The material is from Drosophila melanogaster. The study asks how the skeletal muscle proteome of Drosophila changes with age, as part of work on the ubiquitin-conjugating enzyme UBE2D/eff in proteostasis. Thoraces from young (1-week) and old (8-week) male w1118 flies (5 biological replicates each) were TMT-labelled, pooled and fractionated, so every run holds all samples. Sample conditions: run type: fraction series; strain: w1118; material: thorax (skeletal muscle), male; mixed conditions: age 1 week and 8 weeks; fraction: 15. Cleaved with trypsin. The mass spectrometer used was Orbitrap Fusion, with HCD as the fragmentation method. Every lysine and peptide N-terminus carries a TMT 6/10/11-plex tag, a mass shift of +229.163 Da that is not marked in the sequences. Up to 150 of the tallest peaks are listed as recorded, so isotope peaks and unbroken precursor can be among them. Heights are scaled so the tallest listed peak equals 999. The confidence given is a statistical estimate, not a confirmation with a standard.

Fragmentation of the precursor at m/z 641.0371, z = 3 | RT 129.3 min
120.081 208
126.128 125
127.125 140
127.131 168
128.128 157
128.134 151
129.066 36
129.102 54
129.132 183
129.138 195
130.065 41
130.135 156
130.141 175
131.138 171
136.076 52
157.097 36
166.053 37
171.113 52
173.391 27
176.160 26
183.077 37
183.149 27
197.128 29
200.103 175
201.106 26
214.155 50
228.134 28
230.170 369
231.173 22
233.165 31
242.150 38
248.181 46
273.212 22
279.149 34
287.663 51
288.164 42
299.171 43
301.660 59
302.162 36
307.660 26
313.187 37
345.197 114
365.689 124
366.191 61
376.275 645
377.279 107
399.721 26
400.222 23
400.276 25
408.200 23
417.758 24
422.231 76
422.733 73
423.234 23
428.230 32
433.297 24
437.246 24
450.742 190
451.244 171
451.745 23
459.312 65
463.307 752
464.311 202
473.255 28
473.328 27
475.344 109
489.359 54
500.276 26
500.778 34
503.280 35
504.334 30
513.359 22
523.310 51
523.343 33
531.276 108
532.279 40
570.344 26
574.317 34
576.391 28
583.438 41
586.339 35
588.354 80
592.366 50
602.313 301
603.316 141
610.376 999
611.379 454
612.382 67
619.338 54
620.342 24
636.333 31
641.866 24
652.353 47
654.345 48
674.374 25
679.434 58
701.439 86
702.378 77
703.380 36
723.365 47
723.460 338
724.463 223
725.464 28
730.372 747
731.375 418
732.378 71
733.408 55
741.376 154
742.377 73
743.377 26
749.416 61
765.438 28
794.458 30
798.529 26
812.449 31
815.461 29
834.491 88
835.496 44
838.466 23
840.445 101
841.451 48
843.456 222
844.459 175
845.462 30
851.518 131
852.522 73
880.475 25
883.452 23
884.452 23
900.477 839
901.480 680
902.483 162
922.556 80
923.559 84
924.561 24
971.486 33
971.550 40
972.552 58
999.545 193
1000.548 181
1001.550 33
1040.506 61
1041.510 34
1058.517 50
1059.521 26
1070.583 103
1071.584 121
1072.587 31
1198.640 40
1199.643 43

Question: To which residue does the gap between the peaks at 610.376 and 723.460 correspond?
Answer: The gap comes to 113.084. The residue that fits is leucine or isoleucine (L/I), residue mass 113.084.

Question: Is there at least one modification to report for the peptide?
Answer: The answer is no.

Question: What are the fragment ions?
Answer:
ion	m/z
y3	610.38
b6	900.48
y2	463.31
b4	730.37
b6 M+1	901.48
y1	376.28
y3 M+1	611.38
b4 M+1	731.38
tag ion	230.17
y4	723.46
b3	602.31
y4 M+1	724.46
b5	843.46
imm(F)	120.08
y2 M+1	464.31
reporter ion	129.14
b7	999.55
reporter ion	129.13
b7 M+1	1000.55
AQ internal	200.10
reporter ion	130.14
b5 M+1	844.46
reporter ion	131.14
reporter ion	127.13
b6 M+2	902.48
reporter ion	128.13
reporter ion	130.14
reporter ion	128.13
b3 M+1	603.32
reporter ion	127.13
y5	851.52
reporter ion	126.13
b8 M+1	1071.58
b1	345.20
b2	531.28
y1 M+1	377.28
b8	1070.58
y5-NH3	834.49
y6 M+1	923.56
y6	922.56
a4	702.38
y5 M+1	852.52
b4 M+2	732.38
y3 M+2	612.38
GV-CO internal	129.10
LG internal	171.11
y3-H2O	592.37
QL-CO internal	214.16
y5-NH3 M+1	835.50
QLG internal	299.17
b9 M+1	1199.64
a7	971.55
b9	1198.64
b2 M+1	532.28
QL internal	242.15
AQL internal	313.19
a4 M+1	703.38
GV internal	157.10
a2	503.28
a3	574.32
b7 M+2	1001.55
b8 M+2	1072.59
b5 M+2	845.46
a5	815.46
y4 M+2	725.46
GVA internal	228.13
AQ internal M+1	201.11
y6 M+2	924.56
b6-NH3	883.45
b6-NH3 M+1	884.45
tag ion M+1	231.17

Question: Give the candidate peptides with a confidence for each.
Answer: {"DWAQLGVAQLFSK": "99%"}

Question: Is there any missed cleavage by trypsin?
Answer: None present.

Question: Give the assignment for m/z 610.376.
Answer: m/z 610.376 represents y3, namely the last 3 residues (FSK), charge 1+.